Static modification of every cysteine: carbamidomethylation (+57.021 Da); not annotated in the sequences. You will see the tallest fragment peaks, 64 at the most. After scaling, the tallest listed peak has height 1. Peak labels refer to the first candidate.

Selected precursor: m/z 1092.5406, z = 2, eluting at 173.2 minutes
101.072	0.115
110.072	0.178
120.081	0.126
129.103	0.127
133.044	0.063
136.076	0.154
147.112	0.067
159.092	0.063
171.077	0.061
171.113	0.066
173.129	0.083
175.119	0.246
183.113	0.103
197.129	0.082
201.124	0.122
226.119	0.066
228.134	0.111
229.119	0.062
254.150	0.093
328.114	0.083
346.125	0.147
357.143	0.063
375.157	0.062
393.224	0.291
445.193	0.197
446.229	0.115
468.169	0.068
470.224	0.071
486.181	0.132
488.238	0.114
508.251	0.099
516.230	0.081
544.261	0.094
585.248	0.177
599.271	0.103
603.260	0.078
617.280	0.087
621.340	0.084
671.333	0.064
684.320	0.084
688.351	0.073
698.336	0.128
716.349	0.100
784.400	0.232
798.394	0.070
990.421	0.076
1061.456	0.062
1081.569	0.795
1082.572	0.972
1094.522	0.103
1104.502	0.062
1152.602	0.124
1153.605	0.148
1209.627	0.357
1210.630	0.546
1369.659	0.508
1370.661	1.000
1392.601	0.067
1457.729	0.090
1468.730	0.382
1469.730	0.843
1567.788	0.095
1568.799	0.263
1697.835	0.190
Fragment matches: imm. F = 120.081, imm. C(cam) = 133.044, imm. Y = 136.076, a2 = 173.129, y1 = 175.119, b2-18 = 183.113, b2 = 201.124, int GAP = 226.119, b3-18 = 254.150, int DTE-18 = 328.114, int DTE = 346.125, y3 = 393.224, int DTEV = 445.193, b5-18 = 470.224, b5 = 488.238, y4 = 508.251, b6-18 = 599.271, b6 = 617.280, y5 = 621.340, a7 = 688.351, b7-18 = 698.336, b7 = 716.349, y6 = 784.400, y9 = 1081.569, y9 iso1 = 1082.572, y10 = 1152.602, y10 iso1 = 1153.605, y11 = 1209.627, y12 = 1369.659, y13 = 1468.730, y14 = 1567.788
Match: LSADTEVVCGAPSIYLDFAR
Assignment confidence: high, 99%
Modifications: only the fixed ones
Elemental formula: C96H150N24O32S
Monoisotopic mass: 2183.0569 Da
Backbone bonds with an ion: 13 of 19
Protein match: Triosephosphate isomerase (TPI1, P00940)
Location: 33-52
Protein's organism: Gallus gallus
Residues the ladder does not order: L1-S2, A3-T5, P12-I14, F18-A19

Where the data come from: Conditions of this sample: organism: Gallus gallus; fraction: high-pH fraction 7. Protease: trypsin. Setup: Q Exactive, HCD.